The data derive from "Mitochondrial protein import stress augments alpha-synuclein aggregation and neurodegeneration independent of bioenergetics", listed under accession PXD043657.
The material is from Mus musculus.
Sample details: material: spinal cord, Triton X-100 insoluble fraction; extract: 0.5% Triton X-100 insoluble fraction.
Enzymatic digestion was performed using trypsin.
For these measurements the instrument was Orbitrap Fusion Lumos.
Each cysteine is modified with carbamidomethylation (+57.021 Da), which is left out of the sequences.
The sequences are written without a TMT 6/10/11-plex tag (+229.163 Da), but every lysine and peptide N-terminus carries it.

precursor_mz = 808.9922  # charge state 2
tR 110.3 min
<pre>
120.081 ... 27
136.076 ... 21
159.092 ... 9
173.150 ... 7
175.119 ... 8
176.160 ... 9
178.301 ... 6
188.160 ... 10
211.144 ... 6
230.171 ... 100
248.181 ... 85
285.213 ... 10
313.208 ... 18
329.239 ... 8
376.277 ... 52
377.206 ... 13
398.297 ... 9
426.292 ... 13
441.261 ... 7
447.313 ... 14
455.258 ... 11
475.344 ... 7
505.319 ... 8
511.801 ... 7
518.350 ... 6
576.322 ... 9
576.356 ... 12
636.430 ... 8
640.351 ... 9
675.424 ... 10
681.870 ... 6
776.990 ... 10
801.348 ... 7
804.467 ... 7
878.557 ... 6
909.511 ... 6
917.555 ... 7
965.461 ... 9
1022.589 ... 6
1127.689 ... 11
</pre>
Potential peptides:
* M[Oxidation]LPLLEVAEK, high
Elemental formula: C68[13C]8H131N13[15N]2O20S
Calculated monoisotopic mass: 1615.9625 Da
Share of listed intensity explained: 43%
Backbone bonds with an ion: 8 of 9
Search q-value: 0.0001
Neutral mass: 1615.970 Da
Assignments: 376.277 y1 | 505.319 y2 | 576.356 y3 | 675.424 y4 | 804.467 y5 | 917.555 y6 | 1127.689 y8 | 377.206 b1 | 426.292 b2-CH4SO | 636.430 b4-CH4SO | 878.557 b6-CH4SO | 776.990 parent-CH4SO^2+ | 230.171 intact tag